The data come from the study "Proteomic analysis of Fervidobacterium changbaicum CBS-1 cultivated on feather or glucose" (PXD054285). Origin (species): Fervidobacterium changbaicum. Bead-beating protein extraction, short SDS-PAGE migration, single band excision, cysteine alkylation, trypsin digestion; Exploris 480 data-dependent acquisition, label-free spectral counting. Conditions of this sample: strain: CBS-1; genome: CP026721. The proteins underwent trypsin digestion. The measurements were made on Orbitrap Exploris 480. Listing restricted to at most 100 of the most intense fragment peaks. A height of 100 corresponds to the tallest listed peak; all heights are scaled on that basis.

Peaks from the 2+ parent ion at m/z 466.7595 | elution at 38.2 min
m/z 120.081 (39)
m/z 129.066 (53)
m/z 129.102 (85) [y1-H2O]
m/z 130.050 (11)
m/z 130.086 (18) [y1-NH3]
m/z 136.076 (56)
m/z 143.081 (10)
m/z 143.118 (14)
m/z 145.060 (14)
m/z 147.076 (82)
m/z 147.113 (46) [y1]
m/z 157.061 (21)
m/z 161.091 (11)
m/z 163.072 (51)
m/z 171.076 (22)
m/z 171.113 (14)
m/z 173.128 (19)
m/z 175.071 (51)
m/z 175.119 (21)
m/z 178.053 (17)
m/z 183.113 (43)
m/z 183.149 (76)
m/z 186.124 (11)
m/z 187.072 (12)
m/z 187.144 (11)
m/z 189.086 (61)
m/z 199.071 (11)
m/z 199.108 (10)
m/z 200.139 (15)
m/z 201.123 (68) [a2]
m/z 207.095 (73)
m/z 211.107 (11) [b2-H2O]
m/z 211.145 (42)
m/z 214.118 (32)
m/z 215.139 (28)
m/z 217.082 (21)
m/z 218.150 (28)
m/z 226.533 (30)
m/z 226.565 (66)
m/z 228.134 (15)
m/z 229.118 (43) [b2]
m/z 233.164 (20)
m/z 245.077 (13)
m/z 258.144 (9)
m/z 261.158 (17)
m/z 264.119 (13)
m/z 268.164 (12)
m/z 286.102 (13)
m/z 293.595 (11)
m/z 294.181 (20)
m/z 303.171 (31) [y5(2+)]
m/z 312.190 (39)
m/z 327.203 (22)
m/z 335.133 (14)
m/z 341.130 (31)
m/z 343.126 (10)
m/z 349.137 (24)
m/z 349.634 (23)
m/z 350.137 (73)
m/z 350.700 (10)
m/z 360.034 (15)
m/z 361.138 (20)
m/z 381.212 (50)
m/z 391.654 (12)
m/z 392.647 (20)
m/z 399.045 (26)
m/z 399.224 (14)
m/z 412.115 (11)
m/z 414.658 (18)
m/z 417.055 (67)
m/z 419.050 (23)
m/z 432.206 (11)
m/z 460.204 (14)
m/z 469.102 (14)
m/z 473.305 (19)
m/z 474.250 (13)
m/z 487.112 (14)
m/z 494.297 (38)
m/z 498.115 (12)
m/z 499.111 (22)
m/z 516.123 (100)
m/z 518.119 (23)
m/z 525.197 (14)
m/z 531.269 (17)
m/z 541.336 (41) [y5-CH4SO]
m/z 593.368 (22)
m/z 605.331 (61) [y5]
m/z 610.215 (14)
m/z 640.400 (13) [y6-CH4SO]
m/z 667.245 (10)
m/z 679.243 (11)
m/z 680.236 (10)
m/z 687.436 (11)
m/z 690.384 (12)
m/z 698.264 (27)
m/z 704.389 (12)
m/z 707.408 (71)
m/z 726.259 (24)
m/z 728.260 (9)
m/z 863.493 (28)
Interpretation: EVVPTLM(ox)K
Confidence: probable
Also possible: none found
Modifications: oxidation on M7
Monoisotopic mass: 931.5049 Da
Mass error: -0.4 ppm
Explained intensity: 15%
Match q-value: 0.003
From protein: Large ribosomal subunit protein uL5 (rplE, A0ABX5QRQ0)
Residues: 15-22
Residues the ladder does not order: E1-V2, P4-M7